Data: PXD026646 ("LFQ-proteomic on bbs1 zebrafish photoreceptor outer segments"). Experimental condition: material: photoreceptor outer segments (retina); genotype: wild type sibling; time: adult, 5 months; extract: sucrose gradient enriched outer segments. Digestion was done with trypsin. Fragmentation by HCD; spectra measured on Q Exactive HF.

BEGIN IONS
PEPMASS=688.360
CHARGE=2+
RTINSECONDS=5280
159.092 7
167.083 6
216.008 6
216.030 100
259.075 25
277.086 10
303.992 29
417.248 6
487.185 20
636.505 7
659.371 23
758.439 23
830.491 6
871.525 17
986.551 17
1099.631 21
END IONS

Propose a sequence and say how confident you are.
  EM[Oxidation]LDLVELEIR (secure, 99%)

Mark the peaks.
417.248 [y3], 659.371 [y5], 758.439 [y6], 871.525 [y7], 986.551 [y8], 1099.631 [y9], 277.086 [b2], 259.075 [b2-H2O], 487.185 [b4-H2O]

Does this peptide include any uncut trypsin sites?
Count: 0.

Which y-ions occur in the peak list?
y3, y5, y6, y7, y8 and y9.

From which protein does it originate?
Elongation factor Tu (tufm, Q5BJ17), residues 185 to 195.